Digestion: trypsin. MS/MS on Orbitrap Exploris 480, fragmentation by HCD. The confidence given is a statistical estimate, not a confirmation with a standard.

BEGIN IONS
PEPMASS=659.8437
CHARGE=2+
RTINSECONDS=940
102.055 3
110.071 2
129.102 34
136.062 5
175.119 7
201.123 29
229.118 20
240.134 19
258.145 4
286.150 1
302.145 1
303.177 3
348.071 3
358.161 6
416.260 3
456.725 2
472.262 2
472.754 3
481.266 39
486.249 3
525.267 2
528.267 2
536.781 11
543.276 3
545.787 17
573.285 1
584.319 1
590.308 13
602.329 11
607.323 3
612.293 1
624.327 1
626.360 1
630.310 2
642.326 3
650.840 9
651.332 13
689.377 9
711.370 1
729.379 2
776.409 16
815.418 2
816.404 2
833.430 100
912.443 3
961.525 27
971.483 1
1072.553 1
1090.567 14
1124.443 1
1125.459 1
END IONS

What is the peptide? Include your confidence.
DLEKGSVC[+71.0371]LQR (prob. 90%)

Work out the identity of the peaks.
102.055 -> imm E | 175.119 -> y1 | 201.123 -> a2 | 229.118 -> b2 | 240.134 -> internal EK-H2O | 258.145 -> internal EK | 286.150 -> y2-NH3 | 303.177 -> y2 | 358.161 -> b3 | 416.260 -> y3 | 472.262 -> y8-H2O²⁺ | 472.754 -> y8-NH3²⁺ | 481.266 -> y8²⁺ | 525.267 -> b5-H2O | 536.781 -> y9-H2O²⁺ | 543.276 -> b5 | 545.787 -> y9²⁺ | 573.285 -> y4-NH3 | 590.308 -> y4 | 602.329 -> y10²⁺ | 612.293 -> b6-H2O | 630.310 -> b6 | 650.840 -> parent-H2O²⁺ | 651.332 -> parent-NH3²⁺ | 689.377 -> y5 | 711.370 -> b7-H2O | 729.379 -> b7 | 776.409 -> y6 | 815.418 -> y7-H2O | 816.404 -> y7-NH3 | 833.430 -> y7 | 961.525 -> y8 | 1072.553 -> y9-H2O | 1090.567 -> y9

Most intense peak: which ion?
At m/z 833.430: y7, corresponding to the last 7 residues (GSVCLQR), charge 1+.

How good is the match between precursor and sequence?
The theoretical m/z is 659.8428, which gives an error of +1.3 ppm.

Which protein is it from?
Proline--tRNA ligase (proS, B2UL92), residues 376 to 386.

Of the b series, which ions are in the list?
b2, b3, b5, b6 and b7.